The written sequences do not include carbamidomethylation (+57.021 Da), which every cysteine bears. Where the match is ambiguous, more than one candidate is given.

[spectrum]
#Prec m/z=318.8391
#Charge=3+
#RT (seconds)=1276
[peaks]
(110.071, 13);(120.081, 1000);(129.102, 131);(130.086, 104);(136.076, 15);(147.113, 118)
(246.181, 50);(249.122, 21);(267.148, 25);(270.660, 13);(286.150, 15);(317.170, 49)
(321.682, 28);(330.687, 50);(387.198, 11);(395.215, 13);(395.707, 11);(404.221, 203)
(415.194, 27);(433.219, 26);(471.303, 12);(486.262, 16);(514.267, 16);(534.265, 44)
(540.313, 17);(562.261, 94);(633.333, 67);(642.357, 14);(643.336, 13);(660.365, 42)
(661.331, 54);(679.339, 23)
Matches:
1) FFEREVK [98%]
Modified residues: none
Molecular formula: C45H67N11O12
Precursor error: -1.7 ppm
Explained intensity: 84%
Bonds covered: 4 of 6
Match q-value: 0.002
Observed mass: 953.495 Da
Stretches of unproven order: E3-E5
Assigned peaks:
120.081 → F immonium
129.102 → y1-H2O
130.086 → y1-NH3
147.113 → y1
246.181 → y2
267.148 → a2
286.150 → internal-ER
321.682 → y5-H2O++
330.687 → y5++
395.215 → y6-H2O++
395.707 → y6-NH3++
404.221 → y6++
415.194 → internal-ERE
433.219 → internal-FER
562.261 → internal-FERE
642.357 → y5-H2O
643.336 → y5-NH3
660.365 → y5

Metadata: Organisms in this study: Homo sapiens and Mus musculus. Recorded for this sample: strain: C57BL/6; material: cerebellum; genotype: wild type; extract: whole tissue lysate (8 M urea); method: Orbitrap Exploris 480. The protease here was trypsin. Peptide fragmentation: HCD.